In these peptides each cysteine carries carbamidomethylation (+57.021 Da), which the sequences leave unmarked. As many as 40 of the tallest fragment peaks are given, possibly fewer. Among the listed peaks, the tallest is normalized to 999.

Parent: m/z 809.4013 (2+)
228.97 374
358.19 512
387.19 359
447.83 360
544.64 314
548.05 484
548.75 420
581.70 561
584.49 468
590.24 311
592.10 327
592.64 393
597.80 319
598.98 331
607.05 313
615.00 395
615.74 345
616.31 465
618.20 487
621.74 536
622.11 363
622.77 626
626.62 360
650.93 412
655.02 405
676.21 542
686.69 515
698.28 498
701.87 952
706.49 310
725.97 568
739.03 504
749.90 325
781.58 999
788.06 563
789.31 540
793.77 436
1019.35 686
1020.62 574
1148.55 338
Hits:
1) VEELKGSLNNEEEK	0.90
Theoretical neutral mass: 1616.7893 Da; Error: -0.8 ppm; Matched intensity: 8%; Bond coverage: 3 of 13; Protein's organism: Trichodesmium erythraeum; Order not shown by the fragments: V1-E2, L4-K5, G6-K14
Assigned peaks:
228.97 374 b2
358.19 512 b3
387.19 359 unknown
447.83 360 unknown
544.64 314 unknown
548.05 484 unknown
548.75 420 unknown
581.70 561 unknown
584.49 468 unknown
590.24 311 unknown
592.10 327 unknown
592.64 393 unknown
597.80 319 unknown
598.98 331 unknown
607.05 313 unknown
615.00 395 unknown
615.74 345 unknown
616.31 465 unknown
618.20 487 unknown
621.74 536 unknown
622.11 363 unknown
622.77 626 unknown
626.62 360 unknown
650.93 412 unknown
655.02 405 unknown
676.21 542 unknown
686.69 515 unknown
698.28 498 unknown
701.87 952 unknown
706.49 310 unknown
725.97 568 unknown
739.03 504 unknown
749.90 325 unknown
781.58 999 unknown
788.06 563 unknown
789.31 540 unknown
793.77 436 unknown
1019.35 686 y9
1020.62 574 unknown
1148.55 338 unknown

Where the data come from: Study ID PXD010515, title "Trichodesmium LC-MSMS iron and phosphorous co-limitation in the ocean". The sample was obtained from Trichodesmium erythraeum IMS101. Conditions of this sample: strain: IMS101. Proteolysis was carried out with trypsin. The measurements were made on Orbitrap Fusion. Fragment tolerance: 0.5 m/z.